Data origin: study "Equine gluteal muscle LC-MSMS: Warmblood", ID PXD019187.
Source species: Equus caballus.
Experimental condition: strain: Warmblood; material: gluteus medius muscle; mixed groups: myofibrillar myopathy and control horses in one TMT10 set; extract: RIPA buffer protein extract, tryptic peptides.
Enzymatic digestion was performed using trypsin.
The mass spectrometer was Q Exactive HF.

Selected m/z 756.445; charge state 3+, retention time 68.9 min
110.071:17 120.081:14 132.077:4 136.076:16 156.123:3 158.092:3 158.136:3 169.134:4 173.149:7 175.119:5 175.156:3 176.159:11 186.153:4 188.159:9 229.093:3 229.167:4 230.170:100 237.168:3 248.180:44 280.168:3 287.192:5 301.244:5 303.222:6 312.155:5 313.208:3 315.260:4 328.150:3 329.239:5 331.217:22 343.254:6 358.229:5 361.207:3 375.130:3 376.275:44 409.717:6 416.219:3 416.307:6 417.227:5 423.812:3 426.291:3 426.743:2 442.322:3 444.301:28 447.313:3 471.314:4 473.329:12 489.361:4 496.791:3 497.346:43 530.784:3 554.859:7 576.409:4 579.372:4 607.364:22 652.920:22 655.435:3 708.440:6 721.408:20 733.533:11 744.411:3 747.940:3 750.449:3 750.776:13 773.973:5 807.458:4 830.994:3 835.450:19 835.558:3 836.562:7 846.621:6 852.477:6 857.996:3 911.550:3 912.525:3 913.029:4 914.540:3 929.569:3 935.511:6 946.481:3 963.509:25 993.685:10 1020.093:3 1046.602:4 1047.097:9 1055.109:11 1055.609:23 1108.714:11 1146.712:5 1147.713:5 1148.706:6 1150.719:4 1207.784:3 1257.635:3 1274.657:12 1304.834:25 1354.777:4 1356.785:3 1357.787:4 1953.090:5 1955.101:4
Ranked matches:
- (tmt)-TLYNNQPVDFLK(tmt)K(tmt) 0.99
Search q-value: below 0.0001
Order taken from the database: none
Fragment assignments: 376.275 -> y1, 733.533 -> y2, 846.621 -> y3, 423.812 -> y3++, 993.685 -> y4, 497.346 -> y4++, 1108.714 -> y5, 554.859 -> y5++, 1207.784 -> y6, 1304.834 -> y7, 652.920 -> y7++, 773.973 -> y9++, 830.994 -> y10++, 912.525 -> y11++, 331.217 -> b1, 444.301 -> b2, 607.364 -> b3, 721.408 -> b4, 835.450 -> b5, 963.509 -> b6, 1274.657 -> b9, 708.440 -> y8-NH3++, 426.291 -> b2-H2O, 946.481 -> b6-NH3, 1257.635 -> b9-NH3, 303.222 -> a1, 416.307 -> a2, 579.372 -> a3, 807.458 -> a5, 935.511 -> a6, 750.449 -> parent-H2O+++, 750.776 -> parent-NH3+++, 229.093 -> int NN, 312.155 -> int PVD, 929.569 -> int PVDFLK(tmt), 120.081 -> F immonium, 136.076 -> Y immonium, 230.170 -> tag ion, 913.029 -> y11++ isotope